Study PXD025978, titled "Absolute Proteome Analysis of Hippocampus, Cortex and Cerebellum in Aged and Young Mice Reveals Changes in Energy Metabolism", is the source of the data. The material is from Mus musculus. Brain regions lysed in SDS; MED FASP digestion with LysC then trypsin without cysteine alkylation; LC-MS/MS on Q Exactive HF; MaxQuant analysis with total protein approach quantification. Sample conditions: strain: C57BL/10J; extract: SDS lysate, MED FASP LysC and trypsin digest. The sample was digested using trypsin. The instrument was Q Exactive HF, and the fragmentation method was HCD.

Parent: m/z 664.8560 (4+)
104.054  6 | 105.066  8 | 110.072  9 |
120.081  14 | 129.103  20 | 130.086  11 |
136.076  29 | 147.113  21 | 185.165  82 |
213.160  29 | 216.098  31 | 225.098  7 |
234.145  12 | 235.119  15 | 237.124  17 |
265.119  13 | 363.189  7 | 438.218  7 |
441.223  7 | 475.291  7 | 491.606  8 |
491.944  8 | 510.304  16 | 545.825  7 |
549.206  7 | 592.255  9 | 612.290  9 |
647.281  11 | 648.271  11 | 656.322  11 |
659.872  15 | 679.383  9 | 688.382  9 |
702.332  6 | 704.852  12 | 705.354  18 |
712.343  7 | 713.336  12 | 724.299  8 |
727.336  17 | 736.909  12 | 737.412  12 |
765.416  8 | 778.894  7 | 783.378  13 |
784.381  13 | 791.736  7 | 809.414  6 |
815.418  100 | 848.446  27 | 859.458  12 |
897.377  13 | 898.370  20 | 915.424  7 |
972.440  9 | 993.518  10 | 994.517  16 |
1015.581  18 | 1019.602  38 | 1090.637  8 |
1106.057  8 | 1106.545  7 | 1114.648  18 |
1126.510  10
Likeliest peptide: IVAERPGTN[Deamidated]STGPGPMAPPRAPGPLSK, uncertain / IVAERPGTNSTGPGPMAPPRAPGPLSK via the M+1 peak, uncertain
Source protein: Transcription intermediary factor 1-beta (Trim28, Q62318)
Peaks accounted for for the leading candidate: y_25^3+ at 815.418, a_2 at 185.165, y_10 at 1019.602, b_2 at 213.160, y_26^3+ at 848.446, y_1 at 147.113, y_1-18 at 129.103, b_20^2+ at 994.517, y_10^2+ at 510.304, y_13^2+ at 659.872, y_15^2+ M+1 at 737.412, y_18^2+ at 859.458, y_15^2+ at 736.909, y_2 at 234.145, y_1-17 at 130.086, y_14^2+ at 688.382, y_14-18^2+ at 679.383, y_15^3+ M+1 at 491.944, y_15^3+ at 491.606, y_16^2+ at 765.416, y_11 at 1090.637, y_11^2+ at 545.825, y_24^3+ at 791.736, Imm-M at 104.054